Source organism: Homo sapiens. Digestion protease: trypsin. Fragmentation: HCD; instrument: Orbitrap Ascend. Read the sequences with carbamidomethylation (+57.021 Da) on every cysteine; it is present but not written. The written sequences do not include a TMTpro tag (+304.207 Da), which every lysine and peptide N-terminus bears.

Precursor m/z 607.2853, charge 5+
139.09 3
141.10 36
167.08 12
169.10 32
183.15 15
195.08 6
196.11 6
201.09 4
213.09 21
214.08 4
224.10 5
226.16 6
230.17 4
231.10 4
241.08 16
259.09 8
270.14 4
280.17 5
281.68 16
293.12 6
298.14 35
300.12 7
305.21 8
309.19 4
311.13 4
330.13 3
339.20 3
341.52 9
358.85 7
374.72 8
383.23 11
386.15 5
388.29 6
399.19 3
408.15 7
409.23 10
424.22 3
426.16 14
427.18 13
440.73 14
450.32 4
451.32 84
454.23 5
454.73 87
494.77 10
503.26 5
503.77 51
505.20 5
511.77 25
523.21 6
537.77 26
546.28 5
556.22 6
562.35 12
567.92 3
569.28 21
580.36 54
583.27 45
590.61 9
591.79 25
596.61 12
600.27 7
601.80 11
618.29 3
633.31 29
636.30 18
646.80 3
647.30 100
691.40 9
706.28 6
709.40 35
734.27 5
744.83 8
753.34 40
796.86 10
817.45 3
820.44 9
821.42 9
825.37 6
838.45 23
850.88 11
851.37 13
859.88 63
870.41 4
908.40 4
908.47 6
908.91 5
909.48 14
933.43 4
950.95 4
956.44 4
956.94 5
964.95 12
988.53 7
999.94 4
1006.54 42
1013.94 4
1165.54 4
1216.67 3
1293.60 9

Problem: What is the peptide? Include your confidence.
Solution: {"RSEACPCQPDSGS(ph)PLPAEEEK": "confident, 99%"}

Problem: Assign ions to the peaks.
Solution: 141.10 -> internal PA-CO | 169.10 -> internal PA | 201.09 -> internal EA | 213.09 -> internal PD | 226.16 -> y1^2 | 231.10 -> internal EE-CO | 241.08 -> internal EE-H2O | 259.09 -> internal EE | 281.68 -> y2-H2O^2 | 298.14 -> internal PAE | 300.12 -> internal PDS | 305.21 -> tag ion | 330.13 -> internal AEE | 339.20 -> b3^2 | 374.72 -> b4^2 | 386.15 -> internal PCQ | 427.18 -> internal PAEE | 451.32 -> y1 | 454.73 -> b5^2 | 494.77 -> y6-H2O^2 | 503.26 -> b6^2 | 503.77 -> y6^2 | 556.22 -> internal PAEEE | 562.35 -> y2-H2O | 580.36 -> y2 | 583.27 -> b7^2 | 647.30 -> b8^2 | 691.40 -> y3-H2O | 709.40 -> y3 | 744.83 -> b10-NH3^2 | 753.34 -> b10^2 | 796.86 -> b11^2 | 820.44 -> y4-H2O | 821.42 -> y4-NH3 | 825.37 -> b12^2 | 838.45 -> y4 | 859.88 -> b13-H3PO4^2 | 870.41 -> y13^2 | 908.40 -> b14-H3PO4^2 | 908.91 -> b14-H3PO4^2+i | 909.48 -> y5 | 964.95 -> b15-H3PO4^2 | 988.53 -> y6-H2O | 1006.54 -> y6 | 1013.94 -> b15^2 | 1165.54 -> b7 | 1216.67 -> y8 | 1293.60 -> b8

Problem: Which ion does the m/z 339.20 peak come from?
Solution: At m/z 339.20: b3^2, corresponding to the first 3 residues (RSE), charge 2+.

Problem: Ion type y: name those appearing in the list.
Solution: y1, y2, y3, y4, y5, y6, y8 and y13.

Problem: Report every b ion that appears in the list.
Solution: b3, b4, b5, b6, b7, b8, b10, b11, b12 and b15.